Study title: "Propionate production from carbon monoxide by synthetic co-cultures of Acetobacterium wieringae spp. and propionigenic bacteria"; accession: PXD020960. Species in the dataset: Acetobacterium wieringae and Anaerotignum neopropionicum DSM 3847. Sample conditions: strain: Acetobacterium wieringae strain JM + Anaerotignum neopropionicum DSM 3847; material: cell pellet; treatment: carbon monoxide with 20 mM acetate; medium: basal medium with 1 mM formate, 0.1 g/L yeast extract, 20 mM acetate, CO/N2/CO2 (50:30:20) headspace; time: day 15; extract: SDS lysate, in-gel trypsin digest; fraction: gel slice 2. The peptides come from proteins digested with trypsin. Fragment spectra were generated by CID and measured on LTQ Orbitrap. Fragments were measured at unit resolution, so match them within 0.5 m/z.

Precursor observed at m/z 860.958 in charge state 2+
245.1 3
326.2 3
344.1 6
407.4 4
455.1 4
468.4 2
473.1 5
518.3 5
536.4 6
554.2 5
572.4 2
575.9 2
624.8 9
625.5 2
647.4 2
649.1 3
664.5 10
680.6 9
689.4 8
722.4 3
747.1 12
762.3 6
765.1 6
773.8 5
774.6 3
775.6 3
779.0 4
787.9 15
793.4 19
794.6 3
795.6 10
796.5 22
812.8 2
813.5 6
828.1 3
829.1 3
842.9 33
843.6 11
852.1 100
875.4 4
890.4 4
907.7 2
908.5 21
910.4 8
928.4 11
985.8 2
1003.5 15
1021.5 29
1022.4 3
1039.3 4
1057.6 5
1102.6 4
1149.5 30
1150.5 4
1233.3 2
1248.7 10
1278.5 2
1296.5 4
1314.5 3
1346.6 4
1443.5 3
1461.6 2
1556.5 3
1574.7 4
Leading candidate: EVDEVKIDEKEFIK
Reliability: 0.99
PTMs: none
Chemical formula: C77H125N17O27
Bonds covered: 11 of 13
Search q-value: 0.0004
Source protein: Iron-containing alcohol dehydrogenase (FXB42_01820, A0A5D0WWM4)
Residues the ladder does not order: E1-V2, I13-K14
Matched peaks: 326.2: b(3)-H2O, 344.1: b(3), 407.4: y(3), 473.1: b(4), 518.3: y(4)-H2O, 536.4: y(4), 554.2: b(5)-H2O, 572.4: b(5), 624.8: y(10)++, 647.4: y(5)-NH3, 664.5: y(5), 680.6: y(11)-H2O++, 689.4: y(11)++, 747.1: y(12)++, 793.4: y(6), 794.6: y(6) isotope, 795.6: b(7)-H2O, 796.5: y(13)++ or b(7)-NH3, 813.5: b(7), 852.1: parent-H2O++, 890.4: y(7)-H2O, 908.5: y(7), 910.4: b(8)-H2O, 928.4: b(8), 1003.5: y(8)-H2O, 1021.5: y(8), 1022.4: y(8) isotope, 1039.3: b(9)-H2O, 1057.6: b(9), 1149.5: y(9), 1150.5: y(9) isotope, 1248.7: y(10), 1296.5: b(11)-H2O, 1314.5: b(11), 1461.6: b(12)